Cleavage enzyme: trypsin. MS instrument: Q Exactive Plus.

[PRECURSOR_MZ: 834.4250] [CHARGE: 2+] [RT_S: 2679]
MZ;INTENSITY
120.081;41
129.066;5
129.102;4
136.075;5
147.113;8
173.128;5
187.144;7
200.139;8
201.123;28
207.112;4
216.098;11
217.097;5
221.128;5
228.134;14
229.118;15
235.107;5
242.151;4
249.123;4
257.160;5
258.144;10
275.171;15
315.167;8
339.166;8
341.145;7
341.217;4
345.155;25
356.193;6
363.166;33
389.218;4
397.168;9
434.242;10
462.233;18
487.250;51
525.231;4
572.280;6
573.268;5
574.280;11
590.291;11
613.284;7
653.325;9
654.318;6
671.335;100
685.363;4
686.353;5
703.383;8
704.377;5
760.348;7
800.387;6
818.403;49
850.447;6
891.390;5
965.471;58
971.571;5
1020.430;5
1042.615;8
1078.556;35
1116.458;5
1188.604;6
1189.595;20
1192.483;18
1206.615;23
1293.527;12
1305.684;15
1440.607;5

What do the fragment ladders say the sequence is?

Precursor: m/z 834.4250; charge: 2+; neutral mass: 1666.835 Da.

From the C-terminus, the y series, with water plus one proton (19.018) as its origin:
y1 147.113: +128.095 = K
y2 275.171: +128.058 = Q
y4 487.250: +212.079 = a gap (could be D + P, in either order)
y5 574.280: +87.030 = S
y6 671.335: +97.055 = P
y7 818.403: +147.068 = F
y8 965.471: +147.068 = F
y9 1078.556: +113.085 = L/I
y10 1206.615: +128.059 = Q
y11 1305.684: +99.069 = V
Gap between the last y ion and the whole peptide (MH+): 362.16 = unidentified residues

The b-ion series, read from the N-terminus, with a start of 1.007 (one proton):
b2 235.107: +234.100 = a gap (could be A + Y, or F + S, or H + P, in either order)
b3 363.166: +128.059 = Q
b4 462.233: +99.067 = V
b5 590.291: +128.058 = Q
b6 703.383: +113.092 = L/I
b7 850.447: +147.064 = F

Partial sequence: (234.100 Da)QVQLFFPS(212.079 Da)QK. Read L as L or I.

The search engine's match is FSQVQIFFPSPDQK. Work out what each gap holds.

- FS: calculated 234.100, observed 234.100
- PD: calculated 212.080, observed 212.079
The peptide's calculated mass is 1666.836 Da.

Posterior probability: 99%
Interpreted peaks: 120.081 -> immonium F, 129.102 -> y1-H2O, 147.113 -> y1, 200.139 -> int. QV-CO, 207.112 -> a2, 216.098 -> int. SQ, 217.097 -> b2-H2O, 228.134 -> int. QV, 235.107 -> b2, 242.151 -> int. QI, 257.160 -> y2-H2O, 258.144 -> y2-NH3, 275.171 -> y2, 315.167 -> int. SQV, 341.145 -> int. PDQ, 341.217 -> int. VQI, 345.155 -> b3-H2O, 356.193 -> int. QVQ, 363.166 -> b3, 389.218 -> int. QIF, 397.168 -> int. PSPD, 434.242 -> a4, 462.233 -> b4, 487.250 -> y4, 525.231 -> int. PSPDQ, 572.280 -> b5-H2O, 573.268 -> b5-NH3, 574.280 -> y5, 590.291 -> b5, 653.325 -> y6-H2O, 671.335 -> y6, 685.363 -> b6-H2O, 686.353 -> b6-NH3, 703.383 -> b6, 800.387 -> y7-H2O, 818.403 -> y7, 850.447 -> b7, 965.471 -> y8, 1078.556 -> y9, 1188.604 -> y10-H2O, 1189.595 -> y10-NH3, 1206.615 -> y10, 1305.684 -> y11
Further peaks fit a co-eluting peptide: DIFTGDEMFSDTYK, charge 2, m/z 834.86; its peaks: 229.118 -> b2, 613.284 -> y5, 760.348 -> y6, 891.390 -> y7, 1020.430 -> y8, 1192.483 -> y10, 1293.527 -> y11